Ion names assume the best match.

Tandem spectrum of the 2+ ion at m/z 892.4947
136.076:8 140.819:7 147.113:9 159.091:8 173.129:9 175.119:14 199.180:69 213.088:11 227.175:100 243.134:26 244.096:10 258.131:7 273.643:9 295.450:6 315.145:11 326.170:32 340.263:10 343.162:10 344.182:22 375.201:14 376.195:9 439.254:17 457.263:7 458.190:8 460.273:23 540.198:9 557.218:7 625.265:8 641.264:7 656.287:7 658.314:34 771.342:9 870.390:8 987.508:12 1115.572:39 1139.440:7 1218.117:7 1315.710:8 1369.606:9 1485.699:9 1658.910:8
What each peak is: 147.113 y1, 199.180 a2, 227.175 b2, 243.134 IE internal, 326.170 IET-H2O internal, 340.263 b3, 343.162 NEV internal, 344.182 IET internal, 457.263 IIET internal, 458.190 NEVD internal, 460.273 y4, 987.508 y9, 1115.572 y11, 1315.710 y13
Top candidate: IIIETVGAGQNEVDVVK (prob. 0.90)
PTMs: none; Calculated monoisotopic mass: 1782.9727 Da; Error: +1.2 ppm; Bonds covered: 7 of 16; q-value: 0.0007; Source protein: Methylmalonyl Co-A mutase-associated GTPase MeaB (meaB, A0A558G8S4); Protein positions: 145-161; Order not fixed by the main ion series: T5-V6, G7-A8, G9-V13, D14-V16

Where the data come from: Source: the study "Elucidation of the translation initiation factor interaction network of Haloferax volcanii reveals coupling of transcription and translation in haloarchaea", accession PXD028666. In terms of species, the sample is from Haloferax volcanii. Nickel-chelating Sepharose affinity eluates dialyzed, trypsin digested, C18 desalted; nanoLC on 50 cm C18 column, Orbitrap Velos Pro, data-dependent CID or HCD MS/MS; Proteome Discoverer SEQUEST search. Recorded for this sample: material: cytoplasmic extract, nickel affinity eluate; extract: His6-tag co-affinity isolation, tryptic digest. The protease here was trypsin. Run on LTQ Orbitrap Velos, fragmented with HCD.